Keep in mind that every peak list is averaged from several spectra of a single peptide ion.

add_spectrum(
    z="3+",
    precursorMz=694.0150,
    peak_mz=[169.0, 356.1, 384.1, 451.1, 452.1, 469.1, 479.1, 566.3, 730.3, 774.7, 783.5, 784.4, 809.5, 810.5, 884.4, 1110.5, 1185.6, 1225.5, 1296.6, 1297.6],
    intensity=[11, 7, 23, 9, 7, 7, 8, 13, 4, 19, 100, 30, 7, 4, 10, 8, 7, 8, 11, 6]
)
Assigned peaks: 566.3 y5, 809.5 y7, 1110.5 y10, 1225.5 y11, 1296.6 y12, 783.5 y15^2, 169.0 b2-H2O, 384.1 b4-H2O, 774.7 y15-H2O^2 or y15-NH3^2, 810.5 y7 13C, 1297.6 y12 13C
Ranking:
  EGQSIGVIADGEDKN[+0.9840]GKPHK: 0.90
Modified residues: deamidation on N15
Chemical formula: C87H142N26O33
Calculated mass: 2079.0233 Da
Share of listed intensity explained: 70%
Order taken from the database: E1-I5, G6-I8, G11-D13, K14-N15, G16-K20

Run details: Organism: Zea mays. These are HCD spectra. Low-resolution MS/MS; allow 0.5 m/z on fragment masses.